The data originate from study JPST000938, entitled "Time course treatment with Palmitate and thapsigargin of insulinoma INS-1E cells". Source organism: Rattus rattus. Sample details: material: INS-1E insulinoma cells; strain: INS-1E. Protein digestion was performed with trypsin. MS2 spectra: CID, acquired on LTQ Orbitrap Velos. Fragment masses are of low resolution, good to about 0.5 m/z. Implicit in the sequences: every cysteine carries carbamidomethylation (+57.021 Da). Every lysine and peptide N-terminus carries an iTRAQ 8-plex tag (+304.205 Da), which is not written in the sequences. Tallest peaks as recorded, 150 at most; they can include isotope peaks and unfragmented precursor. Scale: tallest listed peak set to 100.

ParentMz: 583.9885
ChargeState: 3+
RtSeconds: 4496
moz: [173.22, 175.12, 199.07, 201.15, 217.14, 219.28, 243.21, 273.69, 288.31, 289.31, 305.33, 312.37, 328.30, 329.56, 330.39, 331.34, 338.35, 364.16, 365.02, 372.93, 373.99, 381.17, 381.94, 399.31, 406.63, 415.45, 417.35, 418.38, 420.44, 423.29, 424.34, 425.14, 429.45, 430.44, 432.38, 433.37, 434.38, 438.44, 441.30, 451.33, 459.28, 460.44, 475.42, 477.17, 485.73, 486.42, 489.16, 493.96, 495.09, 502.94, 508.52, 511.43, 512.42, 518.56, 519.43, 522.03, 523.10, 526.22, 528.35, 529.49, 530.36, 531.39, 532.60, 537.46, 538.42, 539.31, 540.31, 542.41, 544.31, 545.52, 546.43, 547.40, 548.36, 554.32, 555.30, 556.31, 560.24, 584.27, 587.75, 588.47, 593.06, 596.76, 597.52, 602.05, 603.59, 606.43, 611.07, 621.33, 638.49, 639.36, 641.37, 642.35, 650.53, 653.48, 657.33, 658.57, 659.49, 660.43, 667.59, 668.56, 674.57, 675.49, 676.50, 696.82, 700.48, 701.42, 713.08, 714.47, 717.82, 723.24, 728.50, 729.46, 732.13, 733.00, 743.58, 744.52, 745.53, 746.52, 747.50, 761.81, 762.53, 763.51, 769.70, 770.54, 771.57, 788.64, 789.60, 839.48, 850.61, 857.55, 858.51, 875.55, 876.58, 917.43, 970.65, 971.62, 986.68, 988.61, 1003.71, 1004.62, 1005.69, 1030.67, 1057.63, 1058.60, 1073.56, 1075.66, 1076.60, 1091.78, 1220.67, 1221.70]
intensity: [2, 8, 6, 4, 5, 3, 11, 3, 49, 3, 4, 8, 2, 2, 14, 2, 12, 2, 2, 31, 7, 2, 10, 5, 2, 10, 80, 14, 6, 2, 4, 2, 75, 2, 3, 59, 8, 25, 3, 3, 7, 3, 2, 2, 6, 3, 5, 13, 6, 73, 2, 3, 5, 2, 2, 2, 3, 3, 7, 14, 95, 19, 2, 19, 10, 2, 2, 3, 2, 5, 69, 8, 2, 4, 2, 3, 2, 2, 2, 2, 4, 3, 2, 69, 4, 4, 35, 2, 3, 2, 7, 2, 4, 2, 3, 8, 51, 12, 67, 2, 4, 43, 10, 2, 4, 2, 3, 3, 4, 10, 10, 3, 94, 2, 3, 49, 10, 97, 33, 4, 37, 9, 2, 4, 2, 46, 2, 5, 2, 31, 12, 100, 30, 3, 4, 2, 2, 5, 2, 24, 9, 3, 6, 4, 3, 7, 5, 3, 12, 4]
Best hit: QIESLESELELR
ID confidence: 99%
Other candidates: -
Mods: only the fixed ones; Explained intensity: 77%; Backbone bonds with an ion: 10 of 11; Source protein: Kinesin family member 4A (Kif4a, E9PSJ3); Position in protein: 820-831; Neutral mass: 1748.944 Da; Order taken from the database: I2-E3
Explained peaks: 175.12 y1, 288.31 y2, 330.39 y5(2+), 338.35 b3(2+), 381.94 b4(2+), 399.31 y3-H2O, 417.35 y3, 418.38 y3 isotope, 433.37 b1, 434.38 b1 isotope, 438.44 y7(2+), 493.96 b6-H2O(2+), 502.94 b6(2+), 512.42 y4-H2O, 529.49 y9-H2O(2+) or b2-NH3, 530.36 y4, 531.39 y4 isotope, 537.46 b7-H2O(2+), 546.43 b2 or b7(2+), 602.05 b8-H2O(2+), 611.07 b8(2+), 659.49 y5, 660.43 y5 isotope, 667.59 b9(2+), 675.49 b3, 676.50 b3 isotope, 723.24 b10-H2O(2+), 728.50 y6-H2O, 732.13 b10(2+), 744.52 b4-H2O, 746.52 y6, 747.50 y6 isotope, 762.53 b4, 763.51 b4 isotope, 788.64 b11(2+), 857.55 b5-H2O, 858.51 b5-H2O isotope, 875.55 y7, 876.58 y7 isotope, 986.68 b6-H2O, 988.61 y8, 1004.62 b6, 1005.69 b6 isotope, 1075.66 y9, 1076.60 y9 isotope, 1091.78 b7, 1220.67 b8, 1221.70 b8 isotope